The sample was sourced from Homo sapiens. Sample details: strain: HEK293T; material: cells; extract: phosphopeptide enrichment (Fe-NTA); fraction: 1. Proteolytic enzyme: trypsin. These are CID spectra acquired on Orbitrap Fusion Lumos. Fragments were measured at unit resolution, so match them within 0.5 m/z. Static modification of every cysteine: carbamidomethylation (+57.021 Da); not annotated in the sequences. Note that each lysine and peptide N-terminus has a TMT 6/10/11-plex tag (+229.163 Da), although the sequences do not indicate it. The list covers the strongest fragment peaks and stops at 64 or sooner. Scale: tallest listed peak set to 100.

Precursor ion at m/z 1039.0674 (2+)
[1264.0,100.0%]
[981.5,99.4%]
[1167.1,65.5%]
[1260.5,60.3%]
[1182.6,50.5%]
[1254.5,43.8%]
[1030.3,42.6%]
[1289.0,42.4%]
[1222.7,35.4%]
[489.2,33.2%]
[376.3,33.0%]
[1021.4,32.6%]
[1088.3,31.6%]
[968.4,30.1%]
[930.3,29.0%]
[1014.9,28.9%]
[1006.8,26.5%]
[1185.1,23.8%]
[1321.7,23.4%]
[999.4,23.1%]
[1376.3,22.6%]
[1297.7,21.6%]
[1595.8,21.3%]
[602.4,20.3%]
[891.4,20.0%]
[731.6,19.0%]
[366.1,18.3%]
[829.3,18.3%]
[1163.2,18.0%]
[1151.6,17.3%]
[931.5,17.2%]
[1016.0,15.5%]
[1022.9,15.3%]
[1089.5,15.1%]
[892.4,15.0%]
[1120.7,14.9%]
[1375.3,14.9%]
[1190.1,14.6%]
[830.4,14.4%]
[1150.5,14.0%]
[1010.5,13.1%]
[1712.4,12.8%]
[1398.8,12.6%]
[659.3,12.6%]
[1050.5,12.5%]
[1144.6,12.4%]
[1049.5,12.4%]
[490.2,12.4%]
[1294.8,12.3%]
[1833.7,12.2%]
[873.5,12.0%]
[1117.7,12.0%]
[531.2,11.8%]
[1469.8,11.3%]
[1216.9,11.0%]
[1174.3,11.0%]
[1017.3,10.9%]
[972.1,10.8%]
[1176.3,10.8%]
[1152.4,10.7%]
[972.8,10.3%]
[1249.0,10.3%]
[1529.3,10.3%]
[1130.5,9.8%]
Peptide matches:
1) TSLQGLTGTPLVAGS[Phospho]PIR	85%
2) TSLQGLTGT[Phospho]PLVAGSPIR	10%
The site of the modification is ambiguous.
Explained intensity: 8%
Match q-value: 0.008
Species: Homo sapiens
Measured neutral mass: 2076.120 Da
Peaks accounted for under the best match: 1030.3 is parent-H2O 2+, 891.4 is y9-H3PO4, 829.3 is b6, 659.3 is b4, 1049.5 is y11-H3PO4, 531.2 is b3